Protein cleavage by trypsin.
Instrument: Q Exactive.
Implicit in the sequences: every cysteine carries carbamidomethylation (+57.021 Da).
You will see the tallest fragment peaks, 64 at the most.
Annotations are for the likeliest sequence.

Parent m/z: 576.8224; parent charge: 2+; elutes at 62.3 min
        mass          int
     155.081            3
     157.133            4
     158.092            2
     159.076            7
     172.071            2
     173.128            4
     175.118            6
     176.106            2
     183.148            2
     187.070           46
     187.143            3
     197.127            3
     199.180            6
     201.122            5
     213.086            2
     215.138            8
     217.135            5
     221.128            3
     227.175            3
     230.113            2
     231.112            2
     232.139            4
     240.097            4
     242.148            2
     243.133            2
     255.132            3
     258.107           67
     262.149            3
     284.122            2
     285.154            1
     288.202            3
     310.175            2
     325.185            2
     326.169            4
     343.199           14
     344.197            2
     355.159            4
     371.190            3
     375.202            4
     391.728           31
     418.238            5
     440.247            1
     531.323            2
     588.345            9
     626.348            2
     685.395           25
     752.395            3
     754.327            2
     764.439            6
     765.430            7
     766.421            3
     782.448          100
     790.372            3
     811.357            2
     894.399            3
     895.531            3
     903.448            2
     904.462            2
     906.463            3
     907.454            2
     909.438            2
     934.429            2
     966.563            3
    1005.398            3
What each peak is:
| m/z | ion |
|---|---|
| 155.08 | PG internal |
| 158.09 | y1-NH3 |
| 159.08 | a2 |
| 175.12 | y1 |
| 187.07 | b2 |
| 230.11 | a3 |
| 240.10 | b3-H2O |
| 258.11 | b3 |
| 262.15 | y2 |
| 325.19 | PGIG internal |
| 343.20 | y7^2 |
| 371.19 | b4 |
| 391.73 | y8^2 |
| 418.24 | y4 |
| 531.32 | y5 |
| 588.35 | y6 |
| 685.40 | y7 |
| 764.44 | y8-H2O |
| 782.45 | y8 |
| 895.53 | y9 |
| 966.56 | y10 |
Peptide candidates:
- GEALPPGIGVSR, secure, 99%
Precursor error: +0.3 ppm | Backbone bonds with an ion: 9 of 11 | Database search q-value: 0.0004 | Neutral mass: 1151.630 Da | Stretches of unproven order: G1-E2, G9-V10